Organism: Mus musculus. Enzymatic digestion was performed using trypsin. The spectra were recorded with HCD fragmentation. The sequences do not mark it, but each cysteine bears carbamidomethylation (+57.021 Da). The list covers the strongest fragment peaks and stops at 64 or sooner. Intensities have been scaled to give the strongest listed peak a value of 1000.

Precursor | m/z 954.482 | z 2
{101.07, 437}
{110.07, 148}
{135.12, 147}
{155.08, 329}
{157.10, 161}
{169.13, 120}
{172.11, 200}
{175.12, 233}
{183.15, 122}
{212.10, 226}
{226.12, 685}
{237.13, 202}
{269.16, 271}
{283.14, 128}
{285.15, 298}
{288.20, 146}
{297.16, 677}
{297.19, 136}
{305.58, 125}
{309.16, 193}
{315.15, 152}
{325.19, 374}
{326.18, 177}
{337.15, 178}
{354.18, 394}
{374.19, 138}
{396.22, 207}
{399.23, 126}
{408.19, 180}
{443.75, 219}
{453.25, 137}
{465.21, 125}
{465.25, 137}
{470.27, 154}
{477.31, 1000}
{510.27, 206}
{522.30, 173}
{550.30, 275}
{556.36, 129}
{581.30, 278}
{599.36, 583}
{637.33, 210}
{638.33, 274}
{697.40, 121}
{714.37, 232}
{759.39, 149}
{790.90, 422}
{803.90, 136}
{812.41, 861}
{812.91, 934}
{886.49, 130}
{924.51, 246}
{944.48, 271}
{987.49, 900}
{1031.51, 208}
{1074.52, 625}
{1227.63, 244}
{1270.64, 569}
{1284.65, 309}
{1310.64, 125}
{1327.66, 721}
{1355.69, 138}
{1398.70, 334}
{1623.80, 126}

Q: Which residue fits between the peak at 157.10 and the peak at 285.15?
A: The spacing comes out at 128.05. That corresponds to glutamine (Q), residue mass 128.06.

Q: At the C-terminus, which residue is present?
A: Residue: arginine (R).

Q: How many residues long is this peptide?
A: Residues: 19.

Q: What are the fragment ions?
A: 101.07 is immonium Q; 157.10 is b(2); 175.12 is y(1); 226.12 is int(PGA); 283.14 is int(GQP); 285.15 is b(3); 288.20 is y(2); 297.16 is int(PGAA); 325.19 is int(AGPV); 354.18 is int(QPGA); 510.27 is b(6); 581.30 is b(7); 599.36 is y(5); 638.33 is b(8); 759.39 is y(6); 803.90 is y(16)-NH3^2; 812.41 is y(16)^2; 812.91 is y(16)^2 isotope; 987.49 is y(8); 1074.52 is y(9); 1270.64 is y(11); 1310.64 is y(12)-NH3; 1327.66 is y(12); 1398.70 is y(13); 1623.80 is y(16)

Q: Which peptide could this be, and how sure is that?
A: VGQPGAAGPVSPMCPGR[Deamidated]IR - probable

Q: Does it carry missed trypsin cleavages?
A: No missed cleavages.

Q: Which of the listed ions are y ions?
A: y1, y2, y5, y6, y8, y9, y11, y12, y13 and y16.

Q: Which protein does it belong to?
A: Alpha-2-HS-glycoprotein (Ahsg, P29699), residues 323 to 341.